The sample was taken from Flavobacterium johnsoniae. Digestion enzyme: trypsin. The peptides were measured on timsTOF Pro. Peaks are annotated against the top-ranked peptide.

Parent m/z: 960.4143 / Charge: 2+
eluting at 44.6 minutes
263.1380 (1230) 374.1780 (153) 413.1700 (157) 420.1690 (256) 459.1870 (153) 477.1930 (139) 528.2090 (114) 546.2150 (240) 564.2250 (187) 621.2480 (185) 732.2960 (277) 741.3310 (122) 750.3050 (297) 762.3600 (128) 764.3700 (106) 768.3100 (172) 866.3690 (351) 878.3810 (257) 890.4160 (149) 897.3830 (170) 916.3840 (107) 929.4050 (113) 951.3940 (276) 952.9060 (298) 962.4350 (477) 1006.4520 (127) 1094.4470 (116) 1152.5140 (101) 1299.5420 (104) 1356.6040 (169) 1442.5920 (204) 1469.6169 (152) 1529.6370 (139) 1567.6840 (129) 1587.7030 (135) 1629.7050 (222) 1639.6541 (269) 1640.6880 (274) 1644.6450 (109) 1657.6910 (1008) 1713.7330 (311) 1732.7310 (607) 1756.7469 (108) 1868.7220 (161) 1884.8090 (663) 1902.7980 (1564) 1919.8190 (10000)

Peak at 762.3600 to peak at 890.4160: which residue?
Delta = 128.0560; match: glutamine (Q) (residue mass 128.0586).

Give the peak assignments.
[(263.1380, "y2"), (762.3600, "y6"), (890.4160, "y7"), (1152.5140, "y9"), (1356.6040, "y11"), (1587.7030, "y14"), (866.3690, "y16^2+"), (420.1690, "b5"), (477.1930, "b6"), (564.2250, "b7"), (621.2480, "b8"), (768.3100, "b9"), (1442.5920, "b14"), (1529.6370, "b15"), (1657.6910, "b16"), (374.1780, "y3-NH3"), (1713.7330, "y16-H2O"), (459.1870, "b6-H2O"), (546.2150, "b7-H2O"), (750.3050, "b9-H2O"), (897.3830, "b10-H2O"), (1639.6541, "b16-H2O"), (1640.6880, "b16-NH3"), (951.3940, "precursor-H2O^2+"), (1919.8190, "precursor")]

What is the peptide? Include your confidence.
TSSGSGSGFFDQHFSQPF (confidence 0.99)

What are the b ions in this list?
b5, b6, b7, b8, b9, b14, b15 and b16.

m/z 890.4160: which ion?
m/z 890.4160 corresponds to y7, i.e. the last 7 residues (QHFSQPF), charge 1+.

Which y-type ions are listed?
y2, y6, y7, y9, y11, y14 and y16.